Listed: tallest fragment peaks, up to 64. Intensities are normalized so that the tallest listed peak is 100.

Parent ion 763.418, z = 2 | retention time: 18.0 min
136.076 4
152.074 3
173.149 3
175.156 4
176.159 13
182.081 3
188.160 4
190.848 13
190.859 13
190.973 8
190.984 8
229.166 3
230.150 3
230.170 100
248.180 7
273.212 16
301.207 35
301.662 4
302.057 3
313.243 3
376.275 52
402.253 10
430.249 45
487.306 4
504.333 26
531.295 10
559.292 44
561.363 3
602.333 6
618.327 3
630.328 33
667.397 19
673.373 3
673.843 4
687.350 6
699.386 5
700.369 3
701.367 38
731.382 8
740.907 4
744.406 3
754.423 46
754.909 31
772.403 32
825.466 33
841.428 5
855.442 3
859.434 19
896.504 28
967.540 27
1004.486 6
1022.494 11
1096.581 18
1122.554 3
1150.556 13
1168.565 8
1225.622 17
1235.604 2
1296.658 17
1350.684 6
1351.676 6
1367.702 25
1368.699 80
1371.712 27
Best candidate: (+229.16)-AEEAAASYQK(+229.16) (confidence 0.99)
Theoretical neutral mass: 1524.8190 Da
Explained intensity: 71%
Backbone bonds with an ion: 9 of 9
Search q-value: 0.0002
Protein: PEP-CTERM system TPR-repeat protein PrsT (prsT, A0A6P1ZFK3)
Location: 794-803
Taxon: Oceanidesulfovibrio marinus
Neutral mass: 1524.821 Da
Order not fixed by the main ion series: none
Assigned peaks:
  376.275 y1
  504.333 y2
  667.397 y3
  754.423 y4
  825.466 y5
  896.504 y6
  967.540 y7
  1096.581 y8
  1225.622 y9
  301.207 b1
  430.249 b2
  559.292 b3
  630.328 b4
  701.367 b5
  772.403 b6
  859.434 b7
  1022.494 b8
  1150.556 b9
  487.306 y2-NH3
  841.428 b7-H2O
  1004.486 b8-H2O
  273.212 a1
  402.253 a2
  531.295 a3
  602.333 a4
  673.373 a5
  744.406 a6
  1122.554 a9
  754.909 parent-NH3 2+
  136.076 Y immonium
  230.170 cleaved tag

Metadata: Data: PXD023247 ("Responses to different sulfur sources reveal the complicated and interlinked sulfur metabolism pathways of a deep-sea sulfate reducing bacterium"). The sample material stems from Oceanidesulfovibrio marinus. Recorded for this sample: run type: fraction series; strain: CS1; material: cells. Digestion protease: trypsin. Recorded with HCD fragmentation (instrument: Q Exactive Plus).